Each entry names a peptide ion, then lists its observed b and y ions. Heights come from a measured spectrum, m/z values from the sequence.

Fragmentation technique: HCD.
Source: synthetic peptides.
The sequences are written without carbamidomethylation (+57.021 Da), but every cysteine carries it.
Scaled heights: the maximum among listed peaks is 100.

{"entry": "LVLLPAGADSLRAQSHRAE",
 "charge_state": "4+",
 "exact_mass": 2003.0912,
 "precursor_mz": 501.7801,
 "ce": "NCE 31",
 "ions": [[148.060, 0.4, "y1"], [213.160, 30.9, "b2"], [326.244, 15.7, "b3"], [385.539, 0.8, "y10^3"], [423.881, 0.5, "y11^3"], [439.328, 2.0, "b4"], [447.560, 0.9, "y12^3"], [466.568, 1.0, "y13^3"], [477.747, 0.7, "y8^2"], [490.247, 0.8, "y14^3"], [512.258, 0.7, "y4"], [522.597, 100.0, "y15^3"], [534.289, 1.8, "y9^2"], [536.381, 0.7, "b5"], [560.292, 4.6, "y16^3"], [577.805, 14.9, "y10^2"], [599.290, 0.6, "y5"], [635.318, 13.5, "y11^2"], [664.439, 0.5, "b7"], [670.837, 5.2, "y12^2"], [699.348, 61.3, "y13^2"], [727.348, 0.9, "y6"], [734.866, 60.5, "y14^2"], [783.393, 51.0, "y15^2"], [798.385, 0.8, "y7"], [839.935, 1.5, "y16^2"], [896.477, 0.4, "y17^2"]]}

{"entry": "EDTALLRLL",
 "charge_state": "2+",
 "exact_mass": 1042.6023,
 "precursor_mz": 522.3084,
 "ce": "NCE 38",
 "ions": [[132.102, 4.2, "y1"], [245.077, 19.2, "b2"], [245.186, 5.7, "y2"], [314.231, 1.1, "y5^2"], [346.124, 5.6, "b3"], [401.287, 38.0, "y3"], [417.162, 1.5, "b4"], [514.371, 100.0, "y4"], [627.455, 96.2, "y5"], [698.492, 57.2, "y6"], [799.540, 35.1, "y7"], [914.567, 9.2, "y8"]]}

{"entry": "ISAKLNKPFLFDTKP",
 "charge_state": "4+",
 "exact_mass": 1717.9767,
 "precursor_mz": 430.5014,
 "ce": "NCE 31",
 "ions": [[116.071, 100.0, "y1"], [201.123, 7.2, "b2"], [230.624, 2.0, "y4^2"], [244.166, 4.1, "y2"], [272.160, 11.0, "b3"], [304.158, 2.5, "y5^2"], [345.213, 11.9, "y3"], [400.255, 22.2, "b4"], [460.240, 11.9, "y4"], [500.303, 4.8, "b9^2"], [513.340, 4.2, "b5"], [535.971, 5.3, "y14^3"], [607.309, 12.4, "y5"], [627.382, 3.9, "b6"], [660.372, 4.9, "y11^2"], [720.393, 3.2, "y6"], [867.461, 6.6, "y7"], [964.514, 5.3, "y8"], [999.599, 8.8, "b9"]]}

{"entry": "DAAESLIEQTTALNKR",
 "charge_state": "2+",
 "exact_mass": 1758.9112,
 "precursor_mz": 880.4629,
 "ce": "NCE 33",
 "ions": [[175.119, 33.0, "y1"], [187.071, 40.4, "b2"], [258.108, 50.4, "b3"], [303.214, 8.2, "y2"], [387.151, 28.0, "b4"], [417.257, 13.4, "y3"], [474.183, 22.9, "b5"], [530.341, 9.1, "y4"], [587.267, 24.5, "b6"], [601.378, 14.3, "y5"], [643.875, 9.3, "y11^2"], [700.351, 10.4, "b7"], [702.426, 24.3, "y6"], [803.473, 36.6, "y7"], [829.394, 9.0, "b8"], [931.532, 49.3, "y8"], [1060.575, 100.0, "y9"], [1173.659, 64.5, "y10"], [1286.743, 11.3, "y11"], [1373.775, 28.4, "y12"]]}

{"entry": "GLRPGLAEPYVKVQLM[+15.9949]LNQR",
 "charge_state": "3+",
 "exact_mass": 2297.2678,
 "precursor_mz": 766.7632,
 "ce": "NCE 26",
 "ions": [[175.119, 16.9, "y1"], [303.178, 7.7, "y2"], [327.214, 17.6, "b3"], [417.220, 18.0, "y3"], [446.256, 22.9, "b9^2"], [509.279, 8.1, "y8^2"], [527.788, 22.7, "b10^2"], [530.305, 17.2, "y4"], [573.327, 40.4, "y9^2"], [577.322, 26.6, "b11^2"], [622.861, 14.0, "y10^2"], [677.340, 34.4, "y5"], [690.904, 88.5, "b13^2"], [704.392, 7.6, "y11^2"], [752.919, 57.4, "y12^2"], [754.933, 27.9, "b14^2"], [790.424, 57.2, "y6"], [794.452, 100.0, "b8"], [852.959, 9.3, "y14^2"], [918.483, 69.1, "y7"], [941.535, 8.0, "b17^2"], [986.538, 20.2, "y17^2"], [1017.551, 73.9, "y8"], [1054.568, 44.6, "b10"], [1153.636, 74.5, "b11"], [1281.731, 9.2, "b12"]]}